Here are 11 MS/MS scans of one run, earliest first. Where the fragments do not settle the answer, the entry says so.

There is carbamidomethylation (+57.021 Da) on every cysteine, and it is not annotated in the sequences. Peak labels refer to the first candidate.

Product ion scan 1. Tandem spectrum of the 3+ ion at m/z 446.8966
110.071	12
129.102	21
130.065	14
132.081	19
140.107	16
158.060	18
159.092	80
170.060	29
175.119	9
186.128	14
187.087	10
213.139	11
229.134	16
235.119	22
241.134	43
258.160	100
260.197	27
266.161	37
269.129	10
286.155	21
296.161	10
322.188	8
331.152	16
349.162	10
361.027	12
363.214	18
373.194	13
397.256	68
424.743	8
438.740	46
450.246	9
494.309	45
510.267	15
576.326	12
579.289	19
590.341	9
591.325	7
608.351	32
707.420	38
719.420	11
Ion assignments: {"175.119": "y(1)", "296.161": "y(5)-H2O++", "322.188": "y(2)", "510.267": "y(4)", "591.325": "y(5)-H2O"}
Peptide: GANRTETVTSFR 90%
Looks chimeric with: WVNPHKL, charge 2, m/z 447.25; its peaks: y(2) 260.197, b(2) 286.155, y(3) 397.256, y(4) 494.309, y(5) 608.351, y(6) 707.420

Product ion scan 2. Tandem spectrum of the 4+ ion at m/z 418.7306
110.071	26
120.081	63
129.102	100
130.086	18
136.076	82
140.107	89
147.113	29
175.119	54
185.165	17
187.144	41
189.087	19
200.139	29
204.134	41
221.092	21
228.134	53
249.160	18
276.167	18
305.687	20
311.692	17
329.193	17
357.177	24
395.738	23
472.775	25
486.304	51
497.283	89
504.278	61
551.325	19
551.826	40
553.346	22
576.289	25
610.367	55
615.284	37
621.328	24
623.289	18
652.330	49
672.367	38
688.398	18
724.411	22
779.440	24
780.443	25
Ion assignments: {"175.119": "y(1)", "311.692": "y(5)++", "395.738": "y(7)++", "472.775": "y(9)++", "615.284": "b(7)"}
Peptide: RGGGGTELGPPAPPRPR 85%; something unlisted 15%

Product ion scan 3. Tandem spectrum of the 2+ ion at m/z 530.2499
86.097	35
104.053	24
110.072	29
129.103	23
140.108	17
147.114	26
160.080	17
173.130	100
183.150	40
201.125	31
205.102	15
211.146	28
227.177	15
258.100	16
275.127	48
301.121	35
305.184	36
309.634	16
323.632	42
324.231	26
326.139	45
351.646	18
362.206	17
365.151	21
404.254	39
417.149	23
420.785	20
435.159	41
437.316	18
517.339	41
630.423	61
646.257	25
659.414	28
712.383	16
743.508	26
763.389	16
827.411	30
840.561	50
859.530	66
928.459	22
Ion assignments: {"104.053": "imm M", "129.103": "y(1)-H2O", "147.114": "y(1)", "205.102": "a(2)", "712.383": "y(5)", "827.411": "y(6)", "928.459": "y(7)"}
Peptide: MTDFDRFK 90%

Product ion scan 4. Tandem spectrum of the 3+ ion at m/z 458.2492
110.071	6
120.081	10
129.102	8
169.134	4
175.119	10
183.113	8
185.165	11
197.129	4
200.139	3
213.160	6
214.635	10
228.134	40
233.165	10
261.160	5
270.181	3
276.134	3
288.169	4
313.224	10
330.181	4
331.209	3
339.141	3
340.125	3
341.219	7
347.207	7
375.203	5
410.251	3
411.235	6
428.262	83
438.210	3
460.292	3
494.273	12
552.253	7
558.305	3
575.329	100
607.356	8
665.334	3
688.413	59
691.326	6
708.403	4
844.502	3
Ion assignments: {"110.071": "imm H", "120.081": "imm F", "175.119": "y(1)", "330.181": "y(3)-NH3", "339.141": "b(3)", "347.207": "y(3)", "438.210": "b(4)", "494.273": "y(4)", "552.253": "b(5)", "607.356": "y(5)", "665.334": "b(6)", "708.403": "y(6)"}
Peptide: HSNVNLTIFTAR 99%
Looks chimeric with: AGVIFPVGR, charge 2, m/z 458.27; its peaks: b(3) 228.134, y(3) 331.209, b(4) 341.219, y(4) 428.262, y(5) 575.329, y(6) 688.413, y(8) 844.502

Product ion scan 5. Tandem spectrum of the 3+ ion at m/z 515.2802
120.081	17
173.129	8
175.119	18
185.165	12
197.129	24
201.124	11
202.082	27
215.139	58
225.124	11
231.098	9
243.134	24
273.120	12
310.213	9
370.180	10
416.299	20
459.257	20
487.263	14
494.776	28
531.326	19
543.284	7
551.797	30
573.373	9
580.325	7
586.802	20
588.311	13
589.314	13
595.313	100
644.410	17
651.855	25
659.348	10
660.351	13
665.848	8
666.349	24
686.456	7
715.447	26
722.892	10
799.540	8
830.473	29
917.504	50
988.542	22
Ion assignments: {"459.257": "y(8)++", "589.314": "y(10)++", "722.892": "y(13)++", "830.473": "y(7)", "917.504": "y(8)"}
Peptide: [Acetyl]-GGLPM[Oxidation]ISASLQQRK 90%

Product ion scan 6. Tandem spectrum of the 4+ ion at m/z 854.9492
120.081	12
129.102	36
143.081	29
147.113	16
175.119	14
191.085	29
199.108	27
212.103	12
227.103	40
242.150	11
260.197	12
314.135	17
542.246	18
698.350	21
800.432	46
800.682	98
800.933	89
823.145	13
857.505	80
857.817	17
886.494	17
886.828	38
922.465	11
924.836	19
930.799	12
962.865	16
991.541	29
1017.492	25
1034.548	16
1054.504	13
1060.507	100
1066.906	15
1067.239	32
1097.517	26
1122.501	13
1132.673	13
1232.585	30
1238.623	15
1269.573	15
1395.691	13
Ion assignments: {"120.081": "imm F", "129.102": "y(1)-H2O", "147.113": "y(1)", "191.085": "a(2)", "260.197": "y(2)", "314.135": "internal-PES", "542.246": "internal-PESLD", "800.432": "y(33)++++", "800.682": "y(33)++++ iso1", "800.933": "y(33)++++ iso2", "857.505": "y(9)", "886.494": "y(28)+++", "886.828": "y(28)+++ iso1", "924.836": "y(29)+++", "991.541": "y(31)+++", "1034.548": "y(32)+++", "1066.906": "y(33)+++", "1067.239": "y(33)+++ iso1", "1132.673": "y(11)"}
Peptide: SMPESLDSPTSGRPGVTSLTAAAAFKPVGSTGVIK 90%

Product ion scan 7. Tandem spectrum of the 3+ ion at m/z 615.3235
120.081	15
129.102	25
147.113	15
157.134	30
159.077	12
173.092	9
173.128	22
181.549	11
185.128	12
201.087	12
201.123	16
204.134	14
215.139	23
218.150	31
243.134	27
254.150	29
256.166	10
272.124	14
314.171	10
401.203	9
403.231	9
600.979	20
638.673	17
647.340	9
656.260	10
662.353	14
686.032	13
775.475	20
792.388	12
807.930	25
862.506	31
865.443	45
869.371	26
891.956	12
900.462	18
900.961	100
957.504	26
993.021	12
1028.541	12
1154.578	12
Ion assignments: {"129.102": "y(1)-H2O", "147.113": "y(1)", "656.260": "b(5)", "775.475": "y(7)", "862.506": "y(8)", "869.371": "b(8)"}
Peptide: MHWSNVGGLSGMILTLK 90%

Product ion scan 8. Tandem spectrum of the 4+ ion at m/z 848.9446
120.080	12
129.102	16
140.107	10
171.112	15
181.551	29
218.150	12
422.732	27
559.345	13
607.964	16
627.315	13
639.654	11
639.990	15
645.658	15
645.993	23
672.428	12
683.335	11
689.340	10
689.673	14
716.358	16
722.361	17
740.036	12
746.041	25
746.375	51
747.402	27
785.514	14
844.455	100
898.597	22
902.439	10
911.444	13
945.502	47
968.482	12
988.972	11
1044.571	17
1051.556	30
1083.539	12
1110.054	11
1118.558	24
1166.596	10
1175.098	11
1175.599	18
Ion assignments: {"120.080": "imm F", "129.102": "y(1)-H2O", "171.112": "internal-VA", "218.150": "y(2)", "422.732": "y(8)++", "607.964": "b(16)+++", "627.315": "internal-PPAVFD", "645.658": "b(17)+++", "645.993": "b(17)+++ iso1", "689.340": "b(18)+++", "689.673": "b(18)+++ iso1", "722.361": "b(19)+++", "746.041": "b(20)+++", "746.375": "b(20)+++ iso1", "747.402": "y(7)", "844.455": "y(8)", "902.439": "b(16)-H2O++", "911.444": "b(16)++", "945.502": "y(9)", "1044.571": "y(10)", "1110.054": "b(20)-NH3++", "1118.558": "b(20)++", "1166.596": "b(21)-NH3++", "1175.098": "b(21)++", "1175.599": "b(21)++ iso1"}
Peptide: ELKDDLKGDLSGHFEHLMVALVTPPAVFDAK 90%

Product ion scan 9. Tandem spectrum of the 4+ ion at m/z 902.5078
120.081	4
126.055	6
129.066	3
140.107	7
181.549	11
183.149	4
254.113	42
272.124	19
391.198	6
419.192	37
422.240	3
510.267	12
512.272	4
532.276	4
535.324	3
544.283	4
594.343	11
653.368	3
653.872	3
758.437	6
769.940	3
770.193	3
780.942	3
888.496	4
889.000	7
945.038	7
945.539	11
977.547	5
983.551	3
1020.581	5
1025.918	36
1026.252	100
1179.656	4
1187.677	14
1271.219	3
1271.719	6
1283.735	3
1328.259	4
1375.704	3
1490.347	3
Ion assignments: {"120.081": "imm F", "254.113": "b(2)-H2O", "272.124": "b(2)", "391.198": "a(3)", "419.192": "b(3)", "422.240": "internal-LPPN", "510.267": "y(4)", "532.276": "b(4)", "535.324": "internal-PPNLL", "594.343": "y(10)++", "780.942": "y(13)++", "1025.918": "y(27)+++", "1026.252": "y(27)+++ iso1", "1187.677": "y(10)", "1271.219": "y(22)++", "1271.719": "y(22)++ iso1", "1283.735": "y(11)-NH3"}
Peptide: [Acetyl]-TQFLPPNLLALFAPRDPIPYLPPLEKLPHEK 60%; something unlisted 40%

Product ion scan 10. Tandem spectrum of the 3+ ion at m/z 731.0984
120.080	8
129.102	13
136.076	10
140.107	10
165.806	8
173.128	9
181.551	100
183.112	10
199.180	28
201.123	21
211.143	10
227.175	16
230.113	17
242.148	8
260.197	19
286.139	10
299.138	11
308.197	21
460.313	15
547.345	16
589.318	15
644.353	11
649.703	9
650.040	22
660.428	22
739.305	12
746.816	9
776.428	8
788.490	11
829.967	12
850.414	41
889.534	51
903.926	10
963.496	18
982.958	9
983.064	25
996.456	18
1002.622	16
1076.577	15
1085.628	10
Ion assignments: {"129.102": "y(1)-H2O", "199.180": "a(2)", "227.175": "b(2)", "260.197": "y(2)", "286.139": "internal-AVD", "308.197": "internal-LPP", "460.313": "y(4)", "547.345": "y(5)", "660.428": "y(6)", "788.490": "y(7)", "889.534": "y(8)", "983.064": "y(18)++", "1002.622": "y(9)", "1076.577": "b(10)"}
Peptide: LLPPLPCAVDLLTQLSSILK 90%

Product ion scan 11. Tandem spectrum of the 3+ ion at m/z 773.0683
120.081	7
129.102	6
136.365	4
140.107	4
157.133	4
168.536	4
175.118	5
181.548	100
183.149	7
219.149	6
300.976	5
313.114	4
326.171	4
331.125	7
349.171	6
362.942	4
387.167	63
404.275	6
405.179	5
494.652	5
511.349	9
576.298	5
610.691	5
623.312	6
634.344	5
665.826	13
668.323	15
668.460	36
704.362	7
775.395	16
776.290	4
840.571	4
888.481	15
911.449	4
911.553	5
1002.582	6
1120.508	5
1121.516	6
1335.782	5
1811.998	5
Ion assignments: {"120.081": "imm F", "129.102": "y(1)-H2O", "326.171": "b(3)", "349.171": "y(3)", "576.298": "y(5)", "668.323": "b(6)", "704.362": "y(6)", "775.395": "y(7)", "888.481": "y(8)", "911.449": "b(8)-NH3"}
Peptide: [Gln->pyro-Glu]-QITDNIFLTTAEVIAQQVSDK 90%

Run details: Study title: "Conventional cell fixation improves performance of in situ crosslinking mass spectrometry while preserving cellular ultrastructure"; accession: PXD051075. Species in the dataset: Escherichia coli and Homo sapiens. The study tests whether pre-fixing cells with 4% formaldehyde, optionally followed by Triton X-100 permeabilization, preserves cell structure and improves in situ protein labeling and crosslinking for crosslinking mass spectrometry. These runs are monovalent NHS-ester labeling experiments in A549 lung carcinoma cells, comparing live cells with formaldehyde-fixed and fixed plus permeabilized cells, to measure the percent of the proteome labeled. For digestion, trypsin was used. Acquisition details: instrument Orbitrap Eclipse, fragmentation HCD.